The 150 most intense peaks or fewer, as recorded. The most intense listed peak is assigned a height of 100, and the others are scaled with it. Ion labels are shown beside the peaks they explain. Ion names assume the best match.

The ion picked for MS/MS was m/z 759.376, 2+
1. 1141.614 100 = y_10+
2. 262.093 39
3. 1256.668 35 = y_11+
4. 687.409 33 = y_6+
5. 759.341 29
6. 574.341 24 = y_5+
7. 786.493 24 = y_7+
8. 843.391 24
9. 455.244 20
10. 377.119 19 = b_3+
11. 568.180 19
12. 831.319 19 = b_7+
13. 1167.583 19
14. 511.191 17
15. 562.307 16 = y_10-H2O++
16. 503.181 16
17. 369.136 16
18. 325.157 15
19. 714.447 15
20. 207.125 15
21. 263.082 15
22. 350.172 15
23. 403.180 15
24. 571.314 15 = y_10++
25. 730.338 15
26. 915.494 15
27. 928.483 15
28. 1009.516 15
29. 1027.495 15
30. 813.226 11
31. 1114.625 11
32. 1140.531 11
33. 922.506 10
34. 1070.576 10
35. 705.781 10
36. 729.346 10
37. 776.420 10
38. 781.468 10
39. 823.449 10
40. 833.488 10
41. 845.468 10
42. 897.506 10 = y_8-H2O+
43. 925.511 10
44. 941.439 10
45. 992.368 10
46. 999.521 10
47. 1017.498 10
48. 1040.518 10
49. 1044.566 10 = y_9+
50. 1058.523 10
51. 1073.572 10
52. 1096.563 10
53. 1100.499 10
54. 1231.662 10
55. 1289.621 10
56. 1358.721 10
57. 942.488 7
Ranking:
* NM(ox)DPEEVLLNATR: firm, 99%
Molecular formula: C62H104N18O24S
Monoisotopic mass: 1516.7192 Da
Matched intensity: 33%
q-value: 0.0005
Order not shown by the fragments: N1-M2, L9-R13

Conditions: In terms of species, the sample is from Arabidopsis thaliana. Proteins were cut into peptides with trypsin. Source instrument: TripleTOF 5600.